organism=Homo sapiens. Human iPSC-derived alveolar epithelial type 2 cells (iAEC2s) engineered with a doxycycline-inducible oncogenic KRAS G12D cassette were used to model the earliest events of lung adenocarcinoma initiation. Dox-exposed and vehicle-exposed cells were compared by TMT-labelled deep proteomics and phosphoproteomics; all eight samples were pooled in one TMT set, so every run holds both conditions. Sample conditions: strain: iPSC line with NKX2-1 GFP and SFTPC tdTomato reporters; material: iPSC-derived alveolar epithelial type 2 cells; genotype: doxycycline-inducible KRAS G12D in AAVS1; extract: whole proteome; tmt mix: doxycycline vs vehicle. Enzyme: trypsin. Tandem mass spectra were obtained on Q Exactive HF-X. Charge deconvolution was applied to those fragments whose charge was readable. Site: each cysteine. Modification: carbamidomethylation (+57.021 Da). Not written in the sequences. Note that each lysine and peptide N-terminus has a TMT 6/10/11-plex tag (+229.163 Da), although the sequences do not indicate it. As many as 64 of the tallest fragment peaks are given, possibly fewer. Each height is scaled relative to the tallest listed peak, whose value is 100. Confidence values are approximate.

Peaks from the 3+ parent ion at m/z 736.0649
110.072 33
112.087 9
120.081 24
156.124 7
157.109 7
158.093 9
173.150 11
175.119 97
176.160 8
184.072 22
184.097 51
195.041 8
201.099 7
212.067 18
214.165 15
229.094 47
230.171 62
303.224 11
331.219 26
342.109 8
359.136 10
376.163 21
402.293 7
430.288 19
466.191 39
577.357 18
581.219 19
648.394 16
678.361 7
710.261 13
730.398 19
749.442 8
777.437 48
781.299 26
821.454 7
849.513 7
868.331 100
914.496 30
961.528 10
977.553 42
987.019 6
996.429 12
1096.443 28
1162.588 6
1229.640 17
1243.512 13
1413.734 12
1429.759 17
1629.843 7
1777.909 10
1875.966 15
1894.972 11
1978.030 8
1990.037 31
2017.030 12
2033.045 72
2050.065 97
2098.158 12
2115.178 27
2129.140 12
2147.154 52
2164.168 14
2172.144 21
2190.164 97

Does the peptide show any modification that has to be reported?
No, none to report.

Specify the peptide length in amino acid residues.
14 residues long.

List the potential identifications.
TVFAEHISDECKRR - 0.99

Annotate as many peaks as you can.
110.072 (immonium H); 112.087 (immonium R-NH3); 120.081 (immonium F); 157.109 (y1-H2O); 158.093 (y1-NH3); 175.119 (y1); 230.171 (cleaved tag); 303.224 (a1); 331.219 (b1); 402.293 (a2); 430.288 (b2); 577.357 (b3); 648.394 (b4); 730.398 (prec-NH3³⁺); 749.442 (a5); 777.437 (b5); 914.496 (b6); 977.553 (y5); 1162.588 (y7-NH3); 1229.640 (b9); 1429.759 (y9); 1629.843 (y11); 1875.966 (b12)

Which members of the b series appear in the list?
b1, b2, b3, b4, b5, b6, b9 and b12.

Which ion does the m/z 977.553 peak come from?
You are looking at y5 at m/z 977.553, which corresponds to the last 5 residues (ECKRR), charge 1+.

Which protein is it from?
Large ribosomal subunit protein uL3 (RPL3, P39023), residues 104 to 117.

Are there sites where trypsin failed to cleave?
2 left uncut: after K12 and R13.